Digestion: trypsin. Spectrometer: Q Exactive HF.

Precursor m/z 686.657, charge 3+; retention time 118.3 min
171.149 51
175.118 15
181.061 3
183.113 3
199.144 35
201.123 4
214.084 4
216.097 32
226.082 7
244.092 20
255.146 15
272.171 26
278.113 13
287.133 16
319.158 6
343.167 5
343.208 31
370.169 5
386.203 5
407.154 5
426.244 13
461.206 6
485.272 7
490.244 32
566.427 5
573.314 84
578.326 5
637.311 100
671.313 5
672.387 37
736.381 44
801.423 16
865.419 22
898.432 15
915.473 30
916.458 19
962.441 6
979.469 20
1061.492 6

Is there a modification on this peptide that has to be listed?
Affirmative: oxidation on M16.

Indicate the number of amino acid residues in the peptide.
The peptide is 19 residues long.

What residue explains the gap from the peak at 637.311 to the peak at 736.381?
The match is valine (V): gap 99.070, residue mass 99.068.

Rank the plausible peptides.
* VVSQATGDGTYNEVFM[+15.9949]APR	99%

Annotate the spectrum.
171.149 -> a2; 175.118 -> y1; 199.144 -> b2; 216.097 -> int(SQ); 226.082 -> int(NE-H2O); 244.092 -> int(NE); 255.146 -> y2-NH3; 272.171 -> y2; 278.113 -> int(YN); 287.133 -> int(SQA); 319.158 -> y5(2+); 343.208 -> y3; 386.203 -> int(VSQA); 407.154 -> int(YNE); 426.244 -> y4-CH4SO; 485.272 -> b5; 490.244 -> y4; 573.314 -> y5-CH4SO; 637.311 -> y5; 736.381 -> y6; 801.423 -> y7-CH4SO; 865.419 -> y7; 898.432 -> b10-H2O; 915.473 -> y8-CH4SO; 962.441 -> y8-NH3; 979.469 -> y8; 1061.492 -> b11-H2O

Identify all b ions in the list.
b2 and b5.

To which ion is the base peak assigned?
The ion observed at m/z 637.311 is y5. It represents the last 5 residues (FMAPR), charge 1+.

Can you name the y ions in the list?
y1, y2, y3, y4, y5, y6, y7 and y8.

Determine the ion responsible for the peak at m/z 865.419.
The peak at m/z 865.419 comes from y7, that is, the last 7 residues (EVFMAPR), charge 1+.